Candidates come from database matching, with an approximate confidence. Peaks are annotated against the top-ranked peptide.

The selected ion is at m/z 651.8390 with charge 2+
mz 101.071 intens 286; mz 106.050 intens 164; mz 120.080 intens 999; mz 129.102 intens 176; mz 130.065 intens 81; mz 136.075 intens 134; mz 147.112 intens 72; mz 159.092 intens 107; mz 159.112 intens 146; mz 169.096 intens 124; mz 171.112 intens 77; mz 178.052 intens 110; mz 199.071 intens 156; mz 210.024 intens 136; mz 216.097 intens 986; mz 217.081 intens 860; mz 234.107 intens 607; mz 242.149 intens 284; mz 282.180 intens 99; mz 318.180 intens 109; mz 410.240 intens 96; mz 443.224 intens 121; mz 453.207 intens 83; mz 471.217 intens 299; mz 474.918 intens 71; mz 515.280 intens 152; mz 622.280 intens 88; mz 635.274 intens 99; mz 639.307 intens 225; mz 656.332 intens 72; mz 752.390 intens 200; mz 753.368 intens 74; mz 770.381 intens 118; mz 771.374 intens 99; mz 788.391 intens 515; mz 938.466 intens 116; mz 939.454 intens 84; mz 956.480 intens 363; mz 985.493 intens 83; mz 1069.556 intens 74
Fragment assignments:
- 120.080: F immonium
- 216.097: y2-18
- 217.081: y2-17
- 234.107: y2
- 788.391: b8
- 956.480: b10
- 471.217: int(PGTTN)
- 101.071: Q immonium
- 242.149: int(IQ)
- 106.050: y1
- 515.280: y5
- 169.096: int(PA)
- 770.381: b8-18
- 938.466: b10-18
- 318.180: b3
- 282.180: int(PAI)
- 410.240: int(PAIQ)
- 939.454: b10-17
- 985.493: y10
- 171.112: b2
- 1069.556: b11
- 656.332: b7-18
ID: LGFPGTTNPAIQS
Assignment confidence: almost certain, 99%
Lower-ranked matches: none in contention
Molecular formula: C58H91N15O19; Precursor mass error: +1.4 ppm; Explained intensity: 75%; Backbone bonds with an ion: 6 of 12; Precursor neutral mass: 1301.663 Da; Peptide ends: one end was not made by the enzyme

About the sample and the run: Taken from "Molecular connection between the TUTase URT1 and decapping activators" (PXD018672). Taxonomy: Arabidopsis thaliana. The protease used was trypsin.